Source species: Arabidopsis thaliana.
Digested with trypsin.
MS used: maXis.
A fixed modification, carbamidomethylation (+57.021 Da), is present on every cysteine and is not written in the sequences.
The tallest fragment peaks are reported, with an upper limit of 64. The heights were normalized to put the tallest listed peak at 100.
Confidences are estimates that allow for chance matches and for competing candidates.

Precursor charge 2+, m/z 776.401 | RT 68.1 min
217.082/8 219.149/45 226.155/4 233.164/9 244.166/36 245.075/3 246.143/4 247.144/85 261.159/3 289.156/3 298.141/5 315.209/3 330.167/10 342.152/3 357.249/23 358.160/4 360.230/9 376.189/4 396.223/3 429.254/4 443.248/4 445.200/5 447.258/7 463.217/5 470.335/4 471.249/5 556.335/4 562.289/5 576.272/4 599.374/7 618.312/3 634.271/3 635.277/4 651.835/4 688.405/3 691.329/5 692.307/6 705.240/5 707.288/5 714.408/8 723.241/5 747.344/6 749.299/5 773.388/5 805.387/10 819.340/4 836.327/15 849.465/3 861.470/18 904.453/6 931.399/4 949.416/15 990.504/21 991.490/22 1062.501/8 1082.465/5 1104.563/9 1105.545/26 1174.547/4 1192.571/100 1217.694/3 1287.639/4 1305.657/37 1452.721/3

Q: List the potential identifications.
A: VFISDEFDELLPK (confidence 99%)

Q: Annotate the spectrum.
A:
217.082  internal DE-CO
219.149  a2
226.155  y2-H2O
233.164  internal FI-CO
244.166  y2
245.075  internal DE
247.144  b2
261.159  internal FI
357.249  y3
358.160  internal DEL
360.230  b3
429.254  b4-H2O
447.258  b4
463.217  internal FISD
470.335  y4
562.289  b5
599.374  y5
691.329  b6
714.408  y6
861.470  y7
990.504  y8
1082.465  b9
1105.545  y9
1174.547  y10-H2O
1192.571  y10
1287.639  y11-H2O
1305.657  y11
1452.721  y12

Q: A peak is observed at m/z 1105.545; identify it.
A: m/z: 1105.545 | Ion: y9 | Description: the last 9 residues (DEFDELLPK), charge 1+

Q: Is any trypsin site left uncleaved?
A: No.